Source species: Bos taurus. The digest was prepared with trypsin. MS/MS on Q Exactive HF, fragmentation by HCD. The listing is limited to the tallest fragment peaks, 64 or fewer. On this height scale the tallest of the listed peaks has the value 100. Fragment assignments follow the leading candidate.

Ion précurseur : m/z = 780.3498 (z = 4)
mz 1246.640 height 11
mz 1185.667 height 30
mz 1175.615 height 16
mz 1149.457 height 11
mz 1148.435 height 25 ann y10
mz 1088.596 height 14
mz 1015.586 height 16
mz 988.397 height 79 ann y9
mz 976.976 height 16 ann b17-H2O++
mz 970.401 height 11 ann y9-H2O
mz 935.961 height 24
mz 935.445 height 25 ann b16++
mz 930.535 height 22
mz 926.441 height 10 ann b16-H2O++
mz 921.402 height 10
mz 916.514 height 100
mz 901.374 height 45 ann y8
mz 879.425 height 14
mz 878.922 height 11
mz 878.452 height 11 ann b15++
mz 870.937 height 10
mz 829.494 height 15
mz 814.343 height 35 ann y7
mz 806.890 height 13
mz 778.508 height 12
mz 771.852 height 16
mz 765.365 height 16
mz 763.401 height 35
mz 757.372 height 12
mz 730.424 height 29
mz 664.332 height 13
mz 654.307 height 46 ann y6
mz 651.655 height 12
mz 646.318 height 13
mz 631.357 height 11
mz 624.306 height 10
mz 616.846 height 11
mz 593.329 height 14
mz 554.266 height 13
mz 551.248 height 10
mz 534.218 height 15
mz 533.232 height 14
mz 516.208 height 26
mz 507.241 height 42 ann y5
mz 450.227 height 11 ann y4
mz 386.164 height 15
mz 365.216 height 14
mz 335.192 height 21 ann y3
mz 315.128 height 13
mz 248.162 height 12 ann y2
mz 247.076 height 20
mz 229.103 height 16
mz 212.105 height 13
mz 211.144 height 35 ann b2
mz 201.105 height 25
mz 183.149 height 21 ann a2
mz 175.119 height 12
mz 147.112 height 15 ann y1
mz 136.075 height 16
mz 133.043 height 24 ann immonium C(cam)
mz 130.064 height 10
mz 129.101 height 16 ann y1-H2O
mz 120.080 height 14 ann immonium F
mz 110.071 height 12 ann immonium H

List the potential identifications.
  LPMPNLKDELHHSGWNTC[Carbamidomethyl]SSC[Carbamidomethyl]FGDSTK (confidence 0.99)